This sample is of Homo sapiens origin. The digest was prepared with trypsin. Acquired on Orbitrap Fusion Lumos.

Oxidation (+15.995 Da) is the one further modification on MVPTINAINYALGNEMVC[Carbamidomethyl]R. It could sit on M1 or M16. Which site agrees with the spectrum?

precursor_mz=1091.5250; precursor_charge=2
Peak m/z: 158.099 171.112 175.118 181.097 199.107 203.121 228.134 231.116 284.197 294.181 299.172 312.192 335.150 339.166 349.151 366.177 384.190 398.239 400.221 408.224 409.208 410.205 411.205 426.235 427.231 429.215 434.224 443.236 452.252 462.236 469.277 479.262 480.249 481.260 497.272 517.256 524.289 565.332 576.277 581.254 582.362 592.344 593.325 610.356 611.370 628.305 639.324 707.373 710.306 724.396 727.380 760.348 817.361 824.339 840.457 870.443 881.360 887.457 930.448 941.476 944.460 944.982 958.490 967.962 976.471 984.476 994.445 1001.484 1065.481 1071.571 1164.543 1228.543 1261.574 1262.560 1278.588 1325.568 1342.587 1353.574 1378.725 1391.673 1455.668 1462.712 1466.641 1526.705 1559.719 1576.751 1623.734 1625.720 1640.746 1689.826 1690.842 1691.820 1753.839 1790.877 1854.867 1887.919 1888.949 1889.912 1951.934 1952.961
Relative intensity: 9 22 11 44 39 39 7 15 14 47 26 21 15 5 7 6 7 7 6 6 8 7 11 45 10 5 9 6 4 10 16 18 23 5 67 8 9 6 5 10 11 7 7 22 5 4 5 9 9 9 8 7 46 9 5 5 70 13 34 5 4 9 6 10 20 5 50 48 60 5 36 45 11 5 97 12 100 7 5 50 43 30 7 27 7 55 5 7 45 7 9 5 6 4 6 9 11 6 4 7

What is seen for y7 at 881.360, y9 at 1065.481 and y11 at 1342.587 fits M16 and does not fit M1. The site of modification is M16; the peptide is MVPTINAINYALGNEM[Oxidation]VC[Carbamidomethyl]R.

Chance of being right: 99%
Peak identities: 175.118 -> y1, 335.150 -> y2, 581.254 -> y4, 824.339 -> y6, 881.360 -> y7, 994.445 -> y8, 1065.481 -> y9, 1228.543 -> y10, 1342.587 -> y11, 1455.668 -> y12, 1526.705 -> y13, 1640.746 -> y14, 1753.839 -> y15, 1854.867 -> y16, 1951.934 -> y17, 976.471 -> y17^2, 231.116 -> b2, 429.215 -> b4, 727.380 -> b7, 840.457 -> b8, 517.256 -> y4-CH4SO, 817.361 -> y7-CH4SO, 930.448 -> y8-CH4SO, 1001.484 -> y9-CH4SO, 1164.543 -> y10-CH4SO, 1278.588 -> y11-CH4SO, 1325.568 -> y11-NH3, 1391.673 -> y12-CH4SO, 1462.712 -> y13-CH4SO, 1576.751 -> y14-CH4SO, 1623.734 -> y14-NH3, 1689.826 -> y15-CH4SO, 1790.877 -> y16-CH4SO, 967.962 -> y17-NH3^2, 411.205 -> b4-H2O, 524.289 -> b5-H2O, 639.324 -> b6-NH3, 203.121 -> a2, 294.181 -> internal PTI-H2O, 299.172 -> internal INA, 312.192 -> internal PTI, 349.151 -> internal NYA, 400.221 -> internal TINA, 426.235 -> internal PTIN, 462.236 -> internal AINY, 497.272 -> internal PTINA, 610.356 -> internal PTINAI, 1690.842 -> y15-CH4SO isotope